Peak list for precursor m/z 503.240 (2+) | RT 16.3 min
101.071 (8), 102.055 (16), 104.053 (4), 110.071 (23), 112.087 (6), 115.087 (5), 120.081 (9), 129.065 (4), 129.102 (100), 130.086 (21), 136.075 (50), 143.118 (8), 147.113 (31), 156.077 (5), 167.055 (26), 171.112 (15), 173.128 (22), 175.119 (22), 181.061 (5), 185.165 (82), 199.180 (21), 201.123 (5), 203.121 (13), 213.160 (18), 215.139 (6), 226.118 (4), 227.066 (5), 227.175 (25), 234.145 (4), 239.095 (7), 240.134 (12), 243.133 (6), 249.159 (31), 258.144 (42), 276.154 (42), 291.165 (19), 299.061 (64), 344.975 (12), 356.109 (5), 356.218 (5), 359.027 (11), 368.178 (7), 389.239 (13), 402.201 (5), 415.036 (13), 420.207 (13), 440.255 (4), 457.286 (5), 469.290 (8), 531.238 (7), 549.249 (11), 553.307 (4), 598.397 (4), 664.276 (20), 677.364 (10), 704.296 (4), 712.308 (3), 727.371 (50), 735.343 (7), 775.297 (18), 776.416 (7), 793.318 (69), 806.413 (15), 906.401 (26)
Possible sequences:
* VLEDEEGSK	99%
Species: Homo sapiens
Ion assignments: 102.055 -> imm(E), 129.102 -> y1-H2O, 130.086 -> y1-NH3, 147.113 -> y1, 185.165 -> a2, 213.160 -> b2, 234.145 -> y2, 291.165 -> y3, 402.201 -> y4-H2O, 420.207 -> y4, 531.238 -> y5-H2O, 549.249 -> y5, 664.276 -> y6, 793.318 -> y7, 906.401 -> y8

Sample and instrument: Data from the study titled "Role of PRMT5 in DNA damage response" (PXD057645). Organism(s): Homo sapiens. The protease here was trypsin. Mass spectrometer Orbitrap Exploris 240, fragmentation HCD.